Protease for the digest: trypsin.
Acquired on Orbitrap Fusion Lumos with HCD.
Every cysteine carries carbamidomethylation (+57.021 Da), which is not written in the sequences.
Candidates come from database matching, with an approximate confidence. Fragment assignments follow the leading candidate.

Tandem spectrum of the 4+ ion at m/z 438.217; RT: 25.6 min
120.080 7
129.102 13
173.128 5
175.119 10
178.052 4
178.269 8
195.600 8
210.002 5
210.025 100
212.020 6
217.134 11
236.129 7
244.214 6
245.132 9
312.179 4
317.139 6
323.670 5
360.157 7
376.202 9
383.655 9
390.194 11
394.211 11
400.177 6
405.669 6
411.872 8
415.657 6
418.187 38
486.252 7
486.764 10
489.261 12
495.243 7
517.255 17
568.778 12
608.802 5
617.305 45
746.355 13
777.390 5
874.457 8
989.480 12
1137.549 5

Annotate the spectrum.
175.119 -> y1+ +R, 312.179 -> y2+ +H, 746.355 -> y6+, 874.457 -> y7+ +K, 989.480 -> y8+ +D, 495.243 -> y8++, 568.778 -> y9++ +F, 411.872 -> y10+++ +P, 317.139 -> b2+ +RC, 418.187 -> b3+ +T, 517.255 -> b4+ +V, 400.177 -> b3-H2O+, 390.194 -> a3+, 489.261 -> a4+, 360.157 -> internal PFD, 120.080 -> imm(F)

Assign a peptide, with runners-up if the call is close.
RCTVPFDKETGFHR
Estimated confidence: almost certain